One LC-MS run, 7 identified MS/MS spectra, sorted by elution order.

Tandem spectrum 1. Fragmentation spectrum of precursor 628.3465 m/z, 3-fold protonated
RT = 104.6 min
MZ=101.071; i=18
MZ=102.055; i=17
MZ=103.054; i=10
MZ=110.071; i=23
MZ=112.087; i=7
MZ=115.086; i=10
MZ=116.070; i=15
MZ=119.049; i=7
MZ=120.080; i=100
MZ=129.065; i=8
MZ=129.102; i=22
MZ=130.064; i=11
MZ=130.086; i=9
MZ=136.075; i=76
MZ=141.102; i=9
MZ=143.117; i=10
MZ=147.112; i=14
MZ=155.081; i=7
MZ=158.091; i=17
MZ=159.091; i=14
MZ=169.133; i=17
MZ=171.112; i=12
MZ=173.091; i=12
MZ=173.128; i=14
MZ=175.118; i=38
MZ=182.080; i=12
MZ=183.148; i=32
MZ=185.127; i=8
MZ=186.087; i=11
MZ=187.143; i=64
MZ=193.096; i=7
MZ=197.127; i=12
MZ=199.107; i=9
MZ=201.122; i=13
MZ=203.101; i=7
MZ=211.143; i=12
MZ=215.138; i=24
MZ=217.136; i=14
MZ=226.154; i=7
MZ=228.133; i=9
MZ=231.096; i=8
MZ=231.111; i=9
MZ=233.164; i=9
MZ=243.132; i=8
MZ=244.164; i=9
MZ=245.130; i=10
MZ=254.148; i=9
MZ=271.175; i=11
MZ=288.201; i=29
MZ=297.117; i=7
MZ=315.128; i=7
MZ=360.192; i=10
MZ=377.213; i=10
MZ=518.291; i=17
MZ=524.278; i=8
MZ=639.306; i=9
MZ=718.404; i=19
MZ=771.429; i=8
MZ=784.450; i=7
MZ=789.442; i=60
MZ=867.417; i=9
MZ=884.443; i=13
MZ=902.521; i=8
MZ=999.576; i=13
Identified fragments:
y1 +R 175.12
y2 +L 288.20
y4 +TE 518.29
y6 +TV 718.40
y7 +A 789.44
y8 +I 902.52
y9 +P 999.58
b2 +TL 215.14
b9 884.44
y1-NH3 158.09
y2-NH3 271.18
y7-H2O 771.43
b2-H2O 197.13
b7-H2O 639.31
b9-NH3 867.42
a2 187.14
int AEN-H2O 297.12
int AEN 315.13
imm. E 102.06
imm. R-NH3 112.09
Possible peptides:
  TLAENAGLNPIATVTELR, 90%
Calculated monoisotopic mass: 1882.0160 Da
Matched intensity: 37%
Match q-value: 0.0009
Order not shown by the fragments: T1-L2, A3-N9, T13-V14, T15-E16

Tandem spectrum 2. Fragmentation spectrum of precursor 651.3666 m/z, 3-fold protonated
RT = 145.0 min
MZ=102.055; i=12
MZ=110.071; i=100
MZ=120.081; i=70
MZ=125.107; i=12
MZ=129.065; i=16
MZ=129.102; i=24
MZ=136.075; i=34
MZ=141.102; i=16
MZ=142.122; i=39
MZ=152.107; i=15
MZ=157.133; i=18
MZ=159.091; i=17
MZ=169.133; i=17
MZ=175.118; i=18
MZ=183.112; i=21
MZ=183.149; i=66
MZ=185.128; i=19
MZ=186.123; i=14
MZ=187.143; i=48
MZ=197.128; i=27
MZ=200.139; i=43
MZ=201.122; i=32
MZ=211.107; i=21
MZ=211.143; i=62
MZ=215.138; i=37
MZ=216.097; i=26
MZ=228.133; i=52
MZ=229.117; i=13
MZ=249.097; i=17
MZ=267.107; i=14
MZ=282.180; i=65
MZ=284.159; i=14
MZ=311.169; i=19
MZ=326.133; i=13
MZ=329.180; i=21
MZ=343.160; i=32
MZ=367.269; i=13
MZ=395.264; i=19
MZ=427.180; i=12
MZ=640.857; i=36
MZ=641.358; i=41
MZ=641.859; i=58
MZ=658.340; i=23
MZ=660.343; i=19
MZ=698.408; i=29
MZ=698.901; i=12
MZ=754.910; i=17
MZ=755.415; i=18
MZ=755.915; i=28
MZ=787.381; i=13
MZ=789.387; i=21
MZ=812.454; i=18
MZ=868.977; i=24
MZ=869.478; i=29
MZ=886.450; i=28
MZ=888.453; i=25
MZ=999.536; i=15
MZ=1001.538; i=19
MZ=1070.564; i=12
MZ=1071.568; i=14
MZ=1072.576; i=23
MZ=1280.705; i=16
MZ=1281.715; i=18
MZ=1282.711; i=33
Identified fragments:
y1 +R 175.12
y5 658.34
y6 +E 787.38
y7 +V 886.45
y8 +I 999.54
y9 +A 1070.56
y11 +PL 1280.71
y11++ 640.86
y13++ +DI 754.91
b2 +LT 215.14
b3 +N 329.18
b2-H2O 197.13
b3-H2O 311.17
a2 187.14
int PLA 282.18
int NLD 343.16
int IPLA 395.26
imm. E 102.06
imm. H 110.07
imm. F 120.08
y11++ isotope 641.36
y11++ 2nd isotope 641.86
y13++ isotope 755.42
y13++ 2nd isotope 755.92
y9 isotope 1071.57
y9 2nd isotope 1072.58
y11 isotope 1281.72
y11 2nd isotope 1282.71
Possible peptides:
  LTNLDIPLAIVEHQFAR isolated at M+2, 99%
Calculated monoisotopic mass: 1949.0734 Da
Matched intensity: 50%
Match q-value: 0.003
Order not shown by the fragments: L1-T2, D5-I6, P7-L8, H13-A16

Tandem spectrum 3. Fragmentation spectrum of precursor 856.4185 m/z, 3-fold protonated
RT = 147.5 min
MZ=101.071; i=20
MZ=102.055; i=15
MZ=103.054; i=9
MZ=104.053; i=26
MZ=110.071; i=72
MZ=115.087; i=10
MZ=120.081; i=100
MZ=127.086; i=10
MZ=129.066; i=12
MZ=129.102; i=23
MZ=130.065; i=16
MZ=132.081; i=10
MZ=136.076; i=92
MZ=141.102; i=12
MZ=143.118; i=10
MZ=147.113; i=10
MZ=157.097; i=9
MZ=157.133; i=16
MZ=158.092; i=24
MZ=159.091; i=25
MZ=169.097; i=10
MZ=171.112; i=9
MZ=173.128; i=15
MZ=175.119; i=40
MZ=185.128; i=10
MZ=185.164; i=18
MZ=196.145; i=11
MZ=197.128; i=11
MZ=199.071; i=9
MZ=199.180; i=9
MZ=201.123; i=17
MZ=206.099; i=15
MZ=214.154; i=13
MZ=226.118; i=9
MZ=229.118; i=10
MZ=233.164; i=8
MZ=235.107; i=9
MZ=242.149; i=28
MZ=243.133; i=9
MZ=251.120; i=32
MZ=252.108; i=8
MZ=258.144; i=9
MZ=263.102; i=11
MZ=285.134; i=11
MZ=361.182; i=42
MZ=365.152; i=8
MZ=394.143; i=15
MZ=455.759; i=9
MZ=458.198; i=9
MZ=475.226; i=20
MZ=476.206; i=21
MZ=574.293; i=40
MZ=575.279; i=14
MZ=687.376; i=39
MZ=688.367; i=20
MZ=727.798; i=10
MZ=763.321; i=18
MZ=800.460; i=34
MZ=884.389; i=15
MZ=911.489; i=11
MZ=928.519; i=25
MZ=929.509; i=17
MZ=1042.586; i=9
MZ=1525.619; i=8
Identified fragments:
y1 +R 175.12
y3 +GE 361.18
y4 +N 475.23
y5 +V 574.29
y6 +L 687.38
y7 +I 800.46
y8 +Q 928.52
b3 +MFD 394.14
b11++ 727.80
b12++ +A 763.32
y1-NH3 158.09
y4-NH3 458.20
y8-NH3 911.49
y8-H2O++ 455.76
a2 251.12
int AI-CO 157.13
int AI 185.13
int DL-CO 201.12
int LQ-CO 214.15
int DL 229.12
int YA 235.11
int LQ 242.15
int HN 252.11
int FD 263.10
int FH 285.13
imm. Q 101.07
imm. E 102.06
imm. M 104.05
imm. H 110.07
imm. F 120.08
imm. Y 136.08
Possible peptides:
  MFDLQFHNEEYAIQILVNGER isolated at M+1, 95%
  MFDLQFHNEEYAIQ(+0.98)ILVNGER, 5%
The 1 Da shift has two readings: isotope or deamidation.
Calculated monoisotopic mass: 2565.2322 Da
Matched intensity: 67%
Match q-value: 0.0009
Order not shown by the fragments: M1-D3, L4-Y11, G19-E20

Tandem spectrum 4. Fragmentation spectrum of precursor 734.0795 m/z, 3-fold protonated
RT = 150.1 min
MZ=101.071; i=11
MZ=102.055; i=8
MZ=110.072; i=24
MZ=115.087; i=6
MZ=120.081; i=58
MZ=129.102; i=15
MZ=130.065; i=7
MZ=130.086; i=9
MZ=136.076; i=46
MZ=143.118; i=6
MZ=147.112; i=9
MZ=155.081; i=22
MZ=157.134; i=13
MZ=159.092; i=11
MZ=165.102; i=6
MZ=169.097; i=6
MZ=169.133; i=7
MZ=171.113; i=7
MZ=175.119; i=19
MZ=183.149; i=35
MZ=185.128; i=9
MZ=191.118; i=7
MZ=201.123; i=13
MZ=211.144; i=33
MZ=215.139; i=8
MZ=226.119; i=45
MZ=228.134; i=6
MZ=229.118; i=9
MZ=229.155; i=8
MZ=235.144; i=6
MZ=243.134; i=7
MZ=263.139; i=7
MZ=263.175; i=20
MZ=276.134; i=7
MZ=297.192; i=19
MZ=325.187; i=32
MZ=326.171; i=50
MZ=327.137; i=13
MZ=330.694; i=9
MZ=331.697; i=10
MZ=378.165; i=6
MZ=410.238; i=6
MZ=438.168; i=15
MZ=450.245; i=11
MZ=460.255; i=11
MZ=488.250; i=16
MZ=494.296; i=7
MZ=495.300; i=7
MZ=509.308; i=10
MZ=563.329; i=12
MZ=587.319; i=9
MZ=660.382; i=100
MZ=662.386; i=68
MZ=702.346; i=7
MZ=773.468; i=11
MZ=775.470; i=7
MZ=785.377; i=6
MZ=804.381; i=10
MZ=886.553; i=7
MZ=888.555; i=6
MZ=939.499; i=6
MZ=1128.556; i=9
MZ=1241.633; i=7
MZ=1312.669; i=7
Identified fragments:
y1 +R 175.12
y3 +FQ 450.25
y4 +L 563.33
y5 +P 660.38
y5++ 330.69
y6 +I 773.47
y7 +I 886.55
b2 +LA 185.13
b5 +PGA 410.24
b6 +V 509.31
b13 1312.67
a2 157.13
int APG 226.12
int GAV 228.13
int PGAV 325.19
int PLD 326.17
int YVD 378.17
int PGAVY 488.25
int PGAVYV 587.32
imm. Q 101.07
imm. F 120.08
imm. Y 136.08
Possible peptides:
  LAPGAVYVDTPLDIIPLFQR isolated at M+2, 90%
Calculated monoisotopic mass: 2197.2147 Da
Matched intensity: 49%
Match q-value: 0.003
Order not shown by the fragments: L1-A2, P3-A5, Y7-D13, F18-Q19

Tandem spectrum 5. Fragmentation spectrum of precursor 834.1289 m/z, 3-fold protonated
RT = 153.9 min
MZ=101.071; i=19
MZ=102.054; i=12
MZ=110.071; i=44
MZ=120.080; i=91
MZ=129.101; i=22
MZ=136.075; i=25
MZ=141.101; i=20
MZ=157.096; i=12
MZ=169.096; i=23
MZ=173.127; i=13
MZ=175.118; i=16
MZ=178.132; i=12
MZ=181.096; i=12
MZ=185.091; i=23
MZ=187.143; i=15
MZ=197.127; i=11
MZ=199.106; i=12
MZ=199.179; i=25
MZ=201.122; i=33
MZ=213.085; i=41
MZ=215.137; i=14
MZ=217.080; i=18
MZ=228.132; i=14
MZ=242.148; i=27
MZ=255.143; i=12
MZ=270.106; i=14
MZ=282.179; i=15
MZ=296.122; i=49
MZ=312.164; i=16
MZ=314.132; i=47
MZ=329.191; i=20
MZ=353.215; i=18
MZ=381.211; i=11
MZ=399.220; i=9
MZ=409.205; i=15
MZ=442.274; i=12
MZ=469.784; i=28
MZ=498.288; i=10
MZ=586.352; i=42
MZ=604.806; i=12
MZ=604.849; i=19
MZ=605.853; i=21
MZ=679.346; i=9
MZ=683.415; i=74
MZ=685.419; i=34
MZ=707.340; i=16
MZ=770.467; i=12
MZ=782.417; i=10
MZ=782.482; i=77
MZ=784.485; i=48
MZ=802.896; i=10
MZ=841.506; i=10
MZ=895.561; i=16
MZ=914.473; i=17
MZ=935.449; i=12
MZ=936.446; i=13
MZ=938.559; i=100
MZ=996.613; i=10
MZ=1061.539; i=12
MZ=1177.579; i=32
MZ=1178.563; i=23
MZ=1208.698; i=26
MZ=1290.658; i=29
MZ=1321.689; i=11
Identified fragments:
y1 +R 175.12
y3 +GP 329.19
y4 +L 442.27
y7 +GAI 683.42
y8 +V 782.48
y9 +I 895.56
y10 +T 996.61
y12 +PD 1208.70
y12++ 604.85
b6 707.34
b8 +ID 935.45
b10 +LE 1177.58
b11 +I 1290.66
y2-NH3 255.14
y3-NH3 312.16
a2 199.18
a6 679.35
int VGA 228.13
int GAI 242.15
int PDT-H2O 296.12
int PDT 314.13
imm. E 102.05
imm. H 110.07
b8 isotope 936.45
Possible peptides:
  IIDNNHIDLEIPDTIVGAILGPR isolated at M+2, 99%
Calculated monoisotopic mass: 2497.3540 Da
Matched intensity: 41%
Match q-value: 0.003
Order not shown by the fragments: I1-H6, I7-D8, L9-E10, P12-D13, G17-I19, G21-P22

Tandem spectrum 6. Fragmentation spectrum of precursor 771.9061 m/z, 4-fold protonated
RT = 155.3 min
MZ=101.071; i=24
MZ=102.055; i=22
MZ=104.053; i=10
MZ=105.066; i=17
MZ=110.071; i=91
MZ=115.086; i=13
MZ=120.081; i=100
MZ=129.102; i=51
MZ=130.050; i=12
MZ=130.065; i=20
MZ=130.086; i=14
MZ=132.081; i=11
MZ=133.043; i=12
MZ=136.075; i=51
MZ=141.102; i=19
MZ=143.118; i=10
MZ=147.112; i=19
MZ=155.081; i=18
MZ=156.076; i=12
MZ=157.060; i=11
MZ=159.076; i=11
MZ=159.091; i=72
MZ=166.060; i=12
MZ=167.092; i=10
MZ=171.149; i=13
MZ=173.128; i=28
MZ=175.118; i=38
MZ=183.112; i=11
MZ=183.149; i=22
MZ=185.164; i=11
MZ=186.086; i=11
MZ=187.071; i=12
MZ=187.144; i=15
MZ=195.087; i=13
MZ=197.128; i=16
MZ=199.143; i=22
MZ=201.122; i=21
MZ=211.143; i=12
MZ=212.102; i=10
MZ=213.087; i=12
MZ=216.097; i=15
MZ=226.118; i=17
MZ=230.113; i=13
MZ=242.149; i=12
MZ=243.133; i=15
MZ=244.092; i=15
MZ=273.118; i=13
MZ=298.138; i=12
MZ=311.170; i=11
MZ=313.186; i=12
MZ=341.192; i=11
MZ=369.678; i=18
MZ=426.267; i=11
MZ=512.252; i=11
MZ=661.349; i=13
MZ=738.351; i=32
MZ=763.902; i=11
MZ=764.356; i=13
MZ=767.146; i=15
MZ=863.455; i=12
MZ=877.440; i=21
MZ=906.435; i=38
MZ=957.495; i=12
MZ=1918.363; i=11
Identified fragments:
y1 +R 175.12
y4 +AHE 512.25
y6 +PE 738.35
y6++ 369.68
y8 +PA 906.44
y14++ 763.90
y16++ +QA 863.46
b2 +SQ 216.10
b3 +G 273.12
p-H2O++++ 767.15
int GAT-H2O 212.10
int GAT 230.11
int APE 298.14
int IQA 313.19
int IIQA 426.27
imm. Q 101.07
imm. E 102.06
imm. H 110.07
imm. W 159.09
Possible peptides:
  SQGATVVSSEWIIQAIIHGSLPAPEAHER isolated at M+1, 90%
Calculated monoisotopic mass: 3082.5836 Da
Matched intensity: 37%
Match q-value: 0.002
Order not shown by the fragments: S1-Q2, A4-I13, Q14-A15, I16-L21, P22-A23, P24-E25, A26-E28

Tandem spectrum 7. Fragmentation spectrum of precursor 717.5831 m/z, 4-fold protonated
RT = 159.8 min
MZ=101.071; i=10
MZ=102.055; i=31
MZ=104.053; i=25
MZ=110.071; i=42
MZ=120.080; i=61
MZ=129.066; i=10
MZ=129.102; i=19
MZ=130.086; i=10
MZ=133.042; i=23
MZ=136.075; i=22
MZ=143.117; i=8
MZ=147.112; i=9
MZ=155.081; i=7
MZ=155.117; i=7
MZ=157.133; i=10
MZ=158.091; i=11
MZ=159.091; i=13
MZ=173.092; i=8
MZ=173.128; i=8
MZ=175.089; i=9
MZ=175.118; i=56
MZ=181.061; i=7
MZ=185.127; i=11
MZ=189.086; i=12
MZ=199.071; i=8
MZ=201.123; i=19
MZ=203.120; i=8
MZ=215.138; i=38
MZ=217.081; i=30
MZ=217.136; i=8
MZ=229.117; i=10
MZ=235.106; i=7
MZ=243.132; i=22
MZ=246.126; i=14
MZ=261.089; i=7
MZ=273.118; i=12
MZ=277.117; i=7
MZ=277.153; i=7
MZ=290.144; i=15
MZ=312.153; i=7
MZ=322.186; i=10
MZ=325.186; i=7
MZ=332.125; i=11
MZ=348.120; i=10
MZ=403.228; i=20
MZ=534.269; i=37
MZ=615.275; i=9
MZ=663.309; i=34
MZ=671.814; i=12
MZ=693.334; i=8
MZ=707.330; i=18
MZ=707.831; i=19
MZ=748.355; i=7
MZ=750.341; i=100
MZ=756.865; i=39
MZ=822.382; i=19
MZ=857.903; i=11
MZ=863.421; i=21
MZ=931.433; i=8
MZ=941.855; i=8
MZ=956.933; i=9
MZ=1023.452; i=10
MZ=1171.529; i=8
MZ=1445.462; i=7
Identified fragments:
y1 +R 175.12
y2 +D 290.14
y3 +L 403.23
y4 +M 534.27
y5 +E 663.31
y6 +S 750.34
y7 +I 863.42
y8 +C(+57.02) 1023.45
b2 +IE 243.13
b10++ 615.28
b11++ +L 671.81
b12++ +A 707.33
b13++ +V 756.87
b14++ +M 822.38
b15++ +A 857.90
y1-NH3 158.09
y2-NH3 273.12
b13-NH3++ 748.36
a2 215.14
int LA-CO 157.13
int IS-CO 173.13
int LA 185.13
int SE-CO 189.09
int SE-H2O 199.07
int IS 201.12
int SE 217.08
int LD 229.12
int SF 235.11
int EM 261.09
int FE 277.12
int MAE 332.13
int SEM 348.12
imm. E 102.06
imm. M 104.05
imm. H 110.07
imm. F 120.08
imm. C(cam) 133.04
b12++ isotope 707.83
Possible peptides:
  IEDNKEHSFELAVMAEC(+57.02)ISEMLDR isolated at M+1, 99%
Calculated monoisotopic mass: 2865.2983 Da
Matched intensity: 77%
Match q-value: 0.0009
Order not shown by the fragments: I1-E2, D3-E10

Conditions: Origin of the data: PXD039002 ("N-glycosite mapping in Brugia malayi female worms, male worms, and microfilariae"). Species: Brugia malayi. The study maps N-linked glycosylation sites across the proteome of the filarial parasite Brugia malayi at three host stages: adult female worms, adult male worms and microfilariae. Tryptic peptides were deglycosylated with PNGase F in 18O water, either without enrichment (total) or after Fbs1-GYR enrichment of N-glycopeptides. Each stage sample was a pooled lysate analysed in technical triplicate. Conditions of this sample: material: microfilariae; time: microfilariae; treatment: PNGase F deglycosylation in 18O water; extract: total tryptic peptides (no enrichment). Protease for the digest: trypsin. For these measurements the instrument was Q Exactive and fragmentation was done by HCD.